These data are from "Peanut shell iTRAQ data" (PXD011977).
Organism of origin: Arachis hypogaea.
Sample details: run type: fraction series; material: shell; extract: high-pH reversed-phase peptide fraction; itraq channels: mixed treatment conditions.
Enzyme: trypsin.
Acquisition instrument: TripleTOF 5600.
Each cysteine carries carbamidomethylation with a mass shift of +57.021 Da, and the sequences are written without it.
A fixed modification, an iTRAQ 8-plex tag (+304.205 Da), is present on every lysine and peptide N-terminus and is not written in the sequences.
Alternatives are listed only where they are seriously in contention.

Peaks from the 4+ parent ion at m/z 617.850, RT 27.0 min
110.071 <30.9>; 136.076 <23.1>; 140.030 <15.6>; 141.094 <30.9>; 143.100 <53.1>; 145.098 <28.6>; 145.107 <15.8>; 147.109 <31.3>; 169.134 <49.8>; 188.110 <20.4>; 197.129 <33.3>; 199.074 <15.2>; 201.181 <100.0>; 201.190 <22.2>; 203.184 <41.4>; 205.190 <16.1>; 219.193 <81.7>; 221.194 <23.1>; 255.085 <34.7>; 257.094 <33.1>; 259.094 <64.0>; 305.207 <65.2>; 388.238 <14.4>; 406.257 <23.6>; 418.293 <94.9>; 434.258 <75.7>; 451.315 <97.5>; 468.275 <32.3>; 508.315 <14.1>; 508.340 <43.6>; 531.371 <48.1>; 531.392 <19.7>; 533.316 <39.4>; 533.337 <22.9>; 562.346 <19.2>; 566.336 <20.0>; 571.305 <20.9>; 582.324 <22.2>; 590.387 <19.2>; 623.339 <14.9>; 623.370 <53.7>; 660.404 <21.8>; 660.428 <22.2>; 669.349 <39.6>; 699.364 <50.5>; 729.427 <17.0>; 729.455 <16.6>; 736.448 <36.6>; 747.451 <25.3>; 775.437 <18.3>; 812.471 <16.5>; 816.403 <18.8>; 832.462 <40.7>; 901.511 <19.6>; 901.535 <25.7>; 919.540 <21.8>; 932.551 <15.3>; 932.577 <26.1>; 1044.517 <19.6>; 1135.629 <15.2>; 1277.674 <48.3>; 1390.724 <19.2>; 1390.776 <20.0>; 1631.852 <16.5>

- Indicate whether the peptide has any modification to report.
  Nope.

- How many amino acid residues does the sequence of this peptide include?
  Number of residues: 17.

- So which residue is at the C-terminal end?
  K (lysine).

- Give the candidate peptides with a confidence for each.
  {"EVIEGPPHNLLESVAQK": "very high"}

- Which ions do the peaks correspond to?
  110.071 = imm H | 406.257 = a1 | 434.258 = b1 | 451.315 = y1 | 533.316 = b2 | 562.346 = y2-NH3 | 582.324 = b8^2 | 747.451 = a4 | 775.437 = b4 | 832.462 = b5 | 1277.674 = b9 | 1390.776 = b10

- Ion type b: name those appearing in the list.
  b1, b2, b4, b5, b8, b9 and b10.

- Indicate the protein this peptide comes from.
  7,8-dihydroneopterin aldolase (Ahy_B04g069182, A0A444ZBX0), residues 77 to 93.